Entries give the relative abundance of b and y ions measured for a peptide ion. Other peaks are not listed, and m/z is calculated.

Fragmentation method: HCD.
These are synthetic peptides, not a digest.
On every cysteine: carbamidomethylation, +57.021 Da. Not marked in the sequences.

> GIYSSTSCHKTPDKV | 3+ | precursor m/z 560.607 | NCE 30
755.354 : 100 = y13++
673.822 : 61 = y12++
630.306 : 33 = y11++
458.261 : 21 = y4
246.181 : 16 = y2
171.113 : 15 = b2
586.790 : 10 = y10++
559.309 : 8 = y5
536.266 : 7 = y9++
696.320 : 6 = b7
334.176 : 4 = b3
824.462 : 4 = y7
1071.525 : 4 = y9
687.404 : 3 = y6
781.867 : 3 = b14++
118.086 : 2 = y1

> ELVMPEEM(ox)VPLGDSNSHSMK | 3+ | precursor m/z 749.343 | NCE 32
1172.536 : 100 = y11
243.134 : 67 = b2
887.393 : 37 = y16++
342.202 : 30 = b3
962.400 : 24 = y9
586.772 : 16 = y11++
790.351 : 15 = y7
1075.484 : 10 = y10
1271.605 : 9 = y12
147.113 : 8 = y1
365.185 : 8 = y3
502.244 : 8 = y4
538.245 : 8 = y10++
589.276 : 6 = y5
905.378 : 6 = y8
952.913 : 6 = y17++
703.319 : 4 = y6
278.153 : 3 = y2
473.243 : 3 = b4
975.416 : 3 = b8
1418.640 : 3 = y13

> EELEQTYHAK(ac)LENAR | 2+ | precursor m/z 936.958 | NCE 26
980.527 : 100 = y8
807.915 : 75 = y13++
843.468 : 70 = y7
1143.591 : 63 = y9
1244.638 : 57 = y10
751.373 : 41 = y12++
772.431 : 36 = y6
602.326 : 34 = y5
686.852 : 34 = y11++
1030.448 : 30 = b8
489.242 : 26 = y4
1372.697 : 22 = y11
872.437 : 21 = y14++
1101.485 : 19 = b9
1271.590 : 19 = b10
259.092 : 17 = b2
360.199 : 15 = y3
730.325 : 15 = b6
372.177 : 14 = b3
622.823 : 12 = y10++
1384.674 : 12 = b11
1513.717 : 11 = b12
246.156 : 6 = y2
490.767 : 6 = y8++
501.219 : 6 = b4
1501.739 : 6 = y12
572.299 : 5 = y9++
175.119 : 4 = y1
1614.823 : 4 = y13

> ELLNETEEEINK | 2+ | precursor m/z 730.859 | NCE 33
243.134 : 100 = b2
261.156 : 63 = y2
862.415 : 44 = y7
1105.501 : 38 = y9
374.240 : 29 = y3
503.282 : 24 = y4
991.458 : 24 = y8
632.325 : 23 = y5
761.368 : 23 = y6
1218.585 : 17 = y10
147.113 : 15 = y1
356.218 : 8 = b3
1087.479 : 4 = b9
470.261 : 3 = b4
599.304 : 3 = b5
958.436 : 2 = b8
553.254 : 1 = y9++
1200.563 : 1 = b10

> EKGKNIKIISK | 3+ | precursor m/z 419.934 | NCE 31
500.829 : 100 = y9++
234.145 : 71 = y2
460.313 : 61 = y4
147.113 : 35 = y1
347.229 : 35 = y3
588.408 : 23 = y5
556.345 : 19 = b10++
564.877 : 13 = y10++
815.535 : 13 = y7
294.708 : 6 = y5++
351.250 : 6 = y6++
456.287 : 6 = b8++
472.319 : 3 = y8++
701.492 : 3 = y6

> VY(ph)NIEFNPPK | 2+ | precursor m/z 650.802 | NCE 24
341.218 : 100 = y3
731.372 : 95 = y6
343.105 : 69 = b2
958.499 : 66 = y8
457.148 : 65 = b3
570.232 : 44 = b4
602.330 : 39 = y5
844.456 : 27 = y7
960.386 : 27 = b7
1201.529 : 24 = y9
699.275 : 23 = b5
455.261 : 19 = y4
244.166 : 14 = y2
846.343 : 11 = b6
147.113 : 5 = y1
1057.439 : 4 = b8
601.268 : 2 = y9++

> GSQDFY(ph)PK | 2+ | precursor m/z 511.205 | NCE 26
749.291 : 100 = y5
244.166 : 64 = y2
634.264 : 48 = y4
487.195 : 31 = y3
439.178 : 29 = y6++
145.061 : 20 = b2
388.146 : 9 = b4
482.694 : 9 = y7++
147.113 : 5 = y1
273.119 : 4 = b3
317.635 : 4 = y4++
877.349 : 4 = y6
778.244 : 3 = b6
535.215 : 2 = b5

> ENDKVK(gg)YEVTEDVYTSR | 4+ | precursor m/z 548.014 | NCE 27
526.262 : 100 = y4
363.199 : 52 = y3
782.860 : 31 = b12++
740.357 : 13 = y6
263.635 : 12 = y4++
625.330 : 11 = y5
262.151 : 10 = y2
568.281 : 8 = y13+++
610.301 : 6 = b9++
643.302 : 5 = b15+++
660.825 : 5 = b10++
828.421 : 5 = b6
832.394 : 5 = b13++
1120.527 : 5 = b8
1219.595 : 5 = b9
175.119 : 4 = y1
586.283 : 4 = b5
725.346 : 4 = b11++
869.400 : 4 = y7
313.169 : 3 = y5++
244.093 : 2 = b2
535.262 : 2 = y9++
991.484 : 2 = b7
487.215 : 1 = b4
560.767 : 1 = b8++
973.479 : 1 = y15++

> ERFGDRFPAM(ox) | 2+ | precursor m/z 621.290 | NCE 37
381.188 : 100 = b6++
605.268 : 96 = b5
166.053 : 40 = y1
538.767 : 37 = b9++
286.151 : 35 = b2
334.143 : 33 = y3
809.361 : 25 = y7
556.769 : 23 = y9++
454.722 : 21 = b7++
956.429 : 19 = y8
237.090 : 18 = y2
503.249 : 14 = b8++
637.313 : 14 = y5
481.212 : 7 = y4
433.219 : 5 = b3
761.369 : 5 = b6
1076.527 : 5 = b9
752.340 : 2 = y6